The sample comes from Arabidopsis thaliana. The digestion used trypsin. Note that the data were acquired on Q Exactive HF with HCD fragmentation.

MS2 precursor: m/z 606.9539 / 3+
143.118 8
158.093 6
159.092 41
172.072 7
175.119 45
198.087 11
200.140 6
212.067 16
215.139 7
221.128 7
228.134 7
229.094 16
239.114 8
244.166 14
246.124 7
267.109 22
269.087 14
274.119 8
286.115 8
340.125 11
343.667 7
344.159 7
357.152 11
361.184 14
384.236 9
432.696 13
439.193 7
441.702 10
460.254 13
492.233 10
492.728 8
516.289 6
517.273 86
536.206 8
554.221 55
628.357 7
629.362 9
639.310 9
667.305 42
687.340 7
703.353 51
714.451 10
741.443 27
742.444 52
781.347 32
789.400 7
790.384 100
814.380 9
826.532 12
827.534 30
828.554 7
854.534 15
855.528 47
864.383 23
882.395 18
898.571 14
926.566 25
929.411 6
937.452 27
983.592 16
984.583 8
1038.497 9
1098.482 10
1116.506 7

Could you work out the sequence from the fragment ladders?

Precursor (3+) at m/z 606.9539: neutral mass 1817.840 Da.

y series read C-terminus first; origin at water plus a proton (19.018):
y1 175.119: +156.101 = R
y? 361.184: +186.065 = a gap (could be W, or A + D, or E + G, in either order)
y? 460.254: +99.070 = V
y? 517.273: +57.019 = G
y? 703.353: +186.080 = W
y? 790.384: +87.031 = S
y? 937.452: +147.068 = F
y? 1038.497: +101.045 = T
Delta (MH+ - last y): 780.35 = residues not identified by this step

b ladder from the N-terminus, baseline proton = 1.007:
b2 267.109: +266.102 = a gap (could be E + H, in either order)
b4 439.193: +172.084 = a gap (could be A + T, in either order)
b5 554.221: +115.028 = D
b6 667.305: +113.084 = L/I
b7 781.347: +114.042 = N
b8 882.395: +101.048 = T
b10 1116.506: +234.111 = a gap (could be A + Y, or F + S, or H + P, in either order)

Combined: <gap 266.102><gap 172.084>DLNTFSWGV<gap 186.065>R. These steps give only the mass of each gap. I and L are not distinguished.

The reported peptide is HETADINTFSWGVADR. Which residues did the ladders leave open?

The gap of 266.102 is HE, calculated 266.102.
The gap of 172.084 is TA, calculated 172.085.
The gap of 186.065 is AD, calculated 186.064.
The whole peptide comes to 1817.833 Da, against 1817.840 measured.

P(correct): 99%
Explained peaks: {"y1 +R": 175.119, "y3 +AD": 361.184, "y4 +V": 460.254, "y5 +G": 517.273, "y6 +W": 703.353, "y7 +S": 790.384, "y8 +F": 937.452, "y9 +T": 1038.497, "b2 +HE": 267.109, "b4 +TA": 439.193, "b5 +D": 554.221, "b6 +I": 667.305, "b7 +N": 781.347, "b8 +T": 882.395, "b8^2+": 441.702, "b10 +FS": 1116.506, "y1-NH3": 158.093, "y3-NH3": 344.159, "y6-NH3^2+": 343.667, "b5-H2O": 536.206, "b8-H2O": 864.383, "b8-H2O^2+": 432.696, "b10-H2O": 1098.482, "a2": 239.114, "a6": 639.310, "internal-IN-CO": 200.140, "internal-IN": 228.134, "internal-SW-CO": 246.124, "internal-SW": 274.119, "imm W": 159.092}